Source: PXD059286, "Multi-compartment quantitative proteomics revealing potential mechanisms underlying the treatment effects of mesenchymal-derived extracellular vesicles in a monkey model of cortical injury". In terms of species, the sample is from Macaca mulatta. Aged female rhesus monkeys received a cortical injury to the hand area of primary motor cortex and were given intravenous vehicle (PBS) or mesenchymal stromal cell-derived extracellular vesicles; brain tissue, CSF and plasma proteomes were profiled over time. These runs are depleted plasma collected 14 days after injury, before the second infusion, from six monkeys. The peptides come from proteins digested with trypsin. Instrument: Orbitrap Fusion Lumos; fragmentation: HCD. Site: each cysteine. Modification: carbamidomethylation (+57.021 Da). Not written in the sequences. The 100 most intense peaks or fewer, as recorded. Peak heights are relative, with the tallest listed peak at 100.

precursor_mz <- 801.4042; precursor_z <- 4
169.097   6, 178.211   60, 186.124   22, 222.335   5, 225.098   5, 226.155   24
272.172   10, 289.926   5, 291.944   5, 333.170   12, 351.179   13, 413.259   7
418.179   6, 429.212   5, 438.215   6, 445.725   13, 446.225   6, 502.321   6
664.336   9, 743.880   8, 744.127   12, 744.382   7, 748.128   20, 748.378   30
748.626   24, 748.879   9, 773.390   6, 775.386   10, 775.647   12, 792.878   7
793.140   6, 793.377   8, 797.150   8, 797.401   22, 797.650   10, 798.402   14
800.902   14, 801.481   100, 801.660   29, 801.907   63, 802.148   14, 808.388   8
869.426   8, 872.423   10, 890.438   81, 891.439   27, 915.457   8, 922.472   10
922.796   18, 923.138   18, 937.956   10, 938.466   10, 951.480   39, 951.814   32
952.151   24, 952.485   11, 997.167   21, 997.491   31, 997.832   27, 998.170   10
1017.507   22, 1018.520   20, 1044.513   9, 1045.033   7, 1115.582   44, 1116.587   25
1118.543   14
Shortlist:
- NVHSGSTFFRYYLQGAKMPKPEASFSPR, 90%
Error: +1.8 ppm
Backbone bonds with an ion: 8 of 27
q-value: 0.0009
Order taken from the database: N1-V2, G5-M18, P19-K20, A23-S26, P27-R28
Assignments: 890.438: y8, 1115.582: y10, 951.480: y25(3+), 951.814: y25(3+) iso1, 748.378: y26(4+) iso1, 891.439: y8 iso1, 1116.587: y10 iso1, 952.151: y25(3+) iso2, 748.626: y26(4+) iso2, 226.155: int PK, 797.401: precursor-17(4+) iso1, 186.124: a2, 997.167: y26(3+), 748.128: y26(4+), 351.179: b3, 445.725: y8(2+), 333.170: b3-18, 952.485: y25(3+) iso3, 775.386: y7-18, 922.472: y24(3+), 797.650: precursor-17(4+) iso2, 872.423: y8-18, 272.172: y2, 664.336: y6, 748.879: y26(4+) iso3, 1044.513: b18(2+), 797.150: precursor-17(4+), 793.377: y7, 438.215: b4, 446.225: y8(2+) iso1, 225.098: int HS